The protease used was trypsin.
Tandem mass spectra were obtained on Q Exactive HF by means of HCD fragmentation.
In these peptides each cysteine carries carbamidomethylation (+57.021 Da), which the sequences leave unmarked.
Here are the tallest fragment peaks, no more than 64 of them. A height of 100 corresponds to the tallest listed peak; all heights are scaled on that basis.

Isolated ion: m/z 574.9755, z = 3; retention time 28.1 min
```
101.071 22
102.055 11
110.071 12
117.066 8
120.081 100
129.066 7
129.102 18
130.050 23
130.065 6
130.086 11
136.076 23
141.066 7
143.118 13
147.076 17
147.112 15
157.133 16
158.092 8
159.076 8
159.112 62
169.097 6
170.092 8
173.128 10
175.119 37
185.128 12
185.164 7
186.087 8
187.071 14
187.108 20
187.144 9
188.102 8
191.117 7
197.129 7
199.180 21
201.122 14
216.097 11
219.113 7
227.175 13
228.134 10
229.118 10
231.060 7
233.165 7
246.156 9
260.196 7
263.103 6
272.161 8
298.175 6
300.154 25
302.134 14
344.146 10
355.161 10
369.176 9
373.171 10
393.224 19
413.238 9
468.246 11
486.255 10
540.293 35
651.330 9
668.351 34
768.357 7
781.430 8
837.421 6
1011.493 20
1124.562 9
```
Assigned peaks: 101.071 is imm(Q) | 120.081 is imm(F) | 157.133 is int. AL-CO | 158.092 is y1-NH3 | 159.076 is int. DA-CO | 159.112 is a2 | 169.097 is b2-H2O | 175.119 is y1 | 185.128 is int. AL | 187.071 is int. DA | 187.108 is b2 | 191.117 is int. FA-CO | 199.180 is int. LL-CO | 201.122 is int. ID-CO | 219.113 is int. FA | 227.175 is int. LL | 229.118 is int. ID | 231.060 is int. DD | 246.156 is y2 | 300.154 is int. DAL | 302.134 is b3 | 344.146 is int. IDD | 355.161 is b4-H2O | 373.171 is b4 | 393.224 is y3 | 413.238 is int. DALL | 468.246 is b5-H2O | 486.255 is b5 | 540.293 is y4 | 651.330 is y5-NH3 | 668.351 is y5 | 781.430 is y6 | 1011.493 is y8 | 1124.562 is y9
Plausible peptides:
- SVDALLIDDIQFFAR | probable
Calculated mass: 1721.8988 Da; Intensity explained: 67%; Bonds covered: 12 of 14